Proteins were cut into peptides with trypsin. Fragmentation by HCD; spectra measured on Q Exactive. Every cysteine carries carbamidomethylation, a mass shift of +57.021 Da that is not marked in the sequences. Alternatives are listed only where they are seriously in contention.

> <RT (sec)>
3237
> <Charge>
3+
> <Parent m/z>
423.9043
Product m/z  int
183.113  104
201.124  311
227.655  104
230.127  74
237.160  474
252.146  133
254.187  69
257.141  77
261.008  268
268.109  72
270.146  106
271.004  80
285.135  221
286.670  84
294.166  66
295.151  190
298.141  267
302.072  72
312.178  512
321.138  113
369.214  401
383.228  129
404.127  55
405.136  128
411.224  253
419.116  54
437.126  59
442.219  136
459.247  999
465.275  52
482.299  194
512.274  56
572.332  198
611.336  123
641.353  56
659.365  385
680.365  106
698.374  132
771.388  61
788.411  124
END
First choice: (+26)-VKDLESLFHR
Probability: 90%
Precursor error: +2.6 ppm; Bonds covered: 7 of 9; Measured neutral mass: 1268.691 Da; Order taken from the database: V1-K2, H9-R10
Peaks accounted for: 312.178 is y2 | 459.247 is y3 | 230.127 is y3++ | 572.332 is y4 | 286.670 is y4++ | 659.365 is y5 | 788.411 is y6 | 254.187 is b2 | 369.214 is b3 | 482.299 is b4 | 611.336 is b5 | 698.374 is b6 | 294.166 is y2-H2O | 295.151 is y2-NH3 | 442.219 is y3-NH3 | 641.353 is y5-H2O | 771.388 is y6-NH3 | 237.160 is b2-NH3 | 465.275 is b4-NH3 | 680.365 is b6-H2O | 183.113 is internal-SL-H2O | 201.124 is internal-SL | 257.141 is internal-FH-CO | 285.135 is internal-FH